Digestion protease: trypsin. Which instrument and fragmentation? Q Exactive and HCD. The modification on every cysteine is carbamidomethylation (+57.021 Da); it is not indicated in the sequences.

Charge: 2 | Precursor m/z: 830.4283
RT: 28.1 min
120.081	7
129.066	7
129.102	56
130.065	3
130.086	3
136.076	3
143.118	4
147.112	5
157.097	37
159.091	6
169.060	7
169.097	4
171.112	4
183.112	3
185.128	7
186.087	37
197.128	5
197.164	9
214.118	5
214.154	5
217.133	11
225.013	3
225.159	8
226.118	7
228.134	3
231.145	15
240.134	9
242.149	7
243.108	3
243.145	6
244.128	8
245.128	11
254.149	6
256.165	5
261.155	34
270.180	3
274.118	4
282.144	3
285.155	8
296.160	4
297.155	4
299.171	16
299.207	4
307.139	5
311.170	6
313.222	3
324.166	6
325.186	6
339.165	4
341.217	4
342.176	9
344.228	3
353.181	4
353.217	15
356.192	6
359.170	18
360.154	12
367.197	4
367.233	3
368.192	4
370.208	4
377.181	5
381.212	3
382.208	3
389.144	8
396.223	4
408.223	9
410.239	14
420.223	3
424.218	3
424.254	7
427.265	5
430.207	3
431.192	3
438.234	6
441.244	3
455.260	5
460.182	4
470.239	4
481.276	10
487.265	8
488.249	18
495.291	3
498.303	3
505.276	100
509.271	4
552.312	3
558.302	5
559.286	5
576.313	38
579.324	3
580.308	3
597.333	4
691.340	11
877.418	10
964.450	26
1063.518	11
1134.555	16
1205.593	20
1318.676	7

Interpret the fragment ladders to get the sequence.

Given a precursor m/z of 830.4283 and a charge of 2+, the neutral mass equals 1658.842 Da.

From the C-terminus, the y series, with water plus one proton (19.018) as its origin:
y1 147.112: +128.094 = K
y2 261.155: +114.043 = N
y3 408.223: +147.068 = F
y4 505.276: +97.053 = P
y5 576.313: +71.037 = A
y6 691.340: +115.027 = D
y7 877.418: +186.078 = W
y8 964.450: +87.032 = S
y9 1063.518: +99.068 = V
y10 1134.555: +71.037 = A
y11 1205.593: +71.038 = A
y12 1318.676: +113.083 = L/I
Going from the last y ion to the whole peptide (MH+): 341.17 = an open gap

With a proton (1.007) as the starting point, the b ladder from the N-terminus reads:
b ion 157.097: +156.090 = tentatively R, or G + V, order unknown
b ion 214.118: +57.021 = G
b ion 342.176: +128.058 = Q
b ion 455.260: +113.084 = L/I
b ion 597.333: +142.073 = tentatively A + A

So far the sequence reads [156.090 Da]GQLAAVSWDAPFNK, with masses in place of the unread parts. Each L may be isoleucine.

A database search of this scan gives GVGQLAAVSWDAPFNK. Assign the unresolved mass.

GV weighs 156.090, for the gap of 156.090.
The peptide's calculated mass is 1658.842 Da.

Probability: 0.99
Matched peaks:
| m/z | ion |
|---|---|
| 120.081 | imm. F |
| 129.102 | a2+ |
| 130.086 | y1-NH3+ |
| 143.118 | int(AV-CO) |
| 147.112 | y1+ |
| 157.097 | b2+ |
| 159.091 | imm. W |
| 169.097 | int(AP) |
| 171.112 | int(AV) |
| 185.128 | int(LA) |
| 186.087 | int(GQ) |
| 214.118 | b3+ |
| 214.154 | int(QL-CO) |
| 217.133 | int(PF-CO) |
| 242.149 | int(QL) |
| 243.145 | y2-H2O+ |
| 244.128 | y2-NH3+ |
| 245.128 | int(PF) |
| 256.165 | int(LAA) |
| 261.155 | y2+ |
| 274.118 | int(SW) |
| 285.155 | int(VGQ) |
| 299.171 | int(GQL) |
| 324.166 | b4-H2O+ |
| 342.176 | b4+ |
| 359.170 | int(PFN) |
| 370.208 | int(GQLA) |
| 389.144 | int(SWD) |
| 408.223 | y3+ |
| 427.265 | a5+ |
| 430.207 | int(APFN) |
| 431.192 | int(DAPF) |
| 438.234 | b5-NH3+ |
| 455.260 | b5+ |
| 460.182 | int(SWDA) |
| 487.265 | y4-H2O+ |
| 488.249 | y4-NH3+ |
| 505.276 | y4+ |
| 509.271 | b6-NH3+ |
| 559.286 | y5-NH3+ |
| 576.313 | y5+ |
| 579.324 | b7-H2O+ |
| 580.308 | b7-NH3+ |
| 597.333 | b7+ |
| 691.340 | y6+ |
| 877.418 | y7+ |
| 964.450 | y8+ |
| 1063.518 | y9+ |
| 1134.555 | y10+ |
| 1205.593 | y11+ |
| 1318.676 | y12+ |